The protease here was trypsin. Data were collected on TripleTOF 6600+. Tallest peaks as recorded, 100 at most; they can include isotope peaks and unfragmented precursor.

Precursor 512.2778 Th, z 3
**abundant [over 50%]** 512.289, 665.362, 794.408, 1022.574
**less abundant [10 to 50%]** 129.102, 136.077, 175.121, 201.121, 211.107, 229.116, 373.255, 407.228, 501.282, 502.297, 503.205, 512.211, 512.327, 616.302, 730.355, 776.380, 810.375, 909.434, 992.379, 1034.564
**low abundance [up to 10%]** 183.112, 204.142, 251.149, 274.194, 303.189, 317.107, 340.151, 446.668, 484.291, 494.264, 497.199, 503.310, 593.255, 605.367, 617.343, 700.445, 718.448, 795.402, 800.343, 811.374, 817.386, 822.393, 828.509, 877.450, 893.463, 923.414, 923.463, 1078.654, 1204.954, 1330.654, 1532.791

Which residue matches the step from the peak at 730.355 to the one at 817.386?
Gap 87.031: serine (S), residue mass 87.032.

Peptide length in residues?
The peptide has 13 residues.

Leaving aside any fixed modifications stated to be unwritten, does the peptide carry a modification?
Negative.

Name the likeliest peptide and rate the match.
VKTLYLSNDPTQR (99%)

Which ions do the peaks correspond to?
136.077: imm(Y), 175.121: y(1)+, 251.149: y(4)++, 303.189: b(5)++, 501.282: y(4)+, 605.367: b(5)+, 616.302: y(5)+, 700.445: b(6)-H2O+, 718.448: b(6)+, 730.355: y(6)+, 800.343: y(7)-NH3+, 817.386: y(7)+, 1034.564: b(9)+

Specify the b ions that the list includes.
b5, b6 and b9.

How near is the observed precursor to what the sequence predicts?
That is an error of -2.3 ppm, since the calculated m/z is 512.2790.

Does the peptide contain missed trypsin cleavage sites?
Number missed: 1, directly after K2.

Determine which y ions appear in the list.
y1, y4, y5, y6 and y7.